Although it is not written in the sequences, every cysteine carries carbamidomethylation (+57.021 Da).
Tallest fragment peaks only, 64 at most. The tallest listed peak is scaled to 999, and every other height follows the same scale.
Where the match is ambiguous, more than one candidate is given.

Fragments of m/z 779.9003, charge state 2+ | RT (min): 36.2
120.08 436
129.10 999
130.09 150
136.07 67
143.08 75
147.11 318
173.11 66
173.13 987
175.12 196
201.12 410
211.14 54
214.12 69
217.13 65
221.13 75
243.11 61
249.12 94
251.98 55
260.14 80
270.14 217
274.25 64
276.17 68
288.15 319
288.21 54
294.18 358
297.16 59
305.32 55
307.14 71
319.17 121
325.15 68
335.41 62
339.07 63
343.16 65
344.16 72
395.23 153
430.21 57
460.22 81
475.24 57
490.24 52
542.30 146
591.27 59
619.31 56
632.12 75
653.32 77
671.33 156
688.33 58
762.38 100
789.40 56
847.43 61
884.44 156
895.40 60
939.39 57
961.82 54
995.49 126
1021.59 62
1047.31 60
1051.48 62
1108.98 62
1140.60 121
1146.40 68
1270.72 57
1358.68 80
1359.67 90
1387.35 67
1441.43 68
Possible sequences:
  SISMKQNVEFTFK	secure, 99%
Calculated mass: 1557.7861 Da | Precursor error: -0.0 ppm | Matched intensity: 69% | Residues the ladder does not order: S1-I2, K5-Q6
Fragment annotation: 120.08 is imm(F), 129.10 is y1-H2O, 130.09 is y1-NH3, 147.11 is y1, 173.13 is a2, 201.12 is b2, 214.12 is internal-NV, 221.13 is internal-FT-CO, 243.11 is internal-QN, 249.12 is internal-FT, 260.14 is internal-MK, 270.14 is b3-H2O, 276.17 is y2-H2O, 288.15 is b3, 294.18 is y2, 395.23 is y3, 542.30 is y4, 653.32 is y5-H2O, 671.33 is y5, 789.40 is b7, 884.44 is y7, 995.49 is y8-NH3, 1140.60 is y9, 1358.68 is y11, 1359.67 is y11 13C

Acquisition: Conditions of this sample: run type: standard. Frag. method: HCD. Sample: chemically synthesised peptides.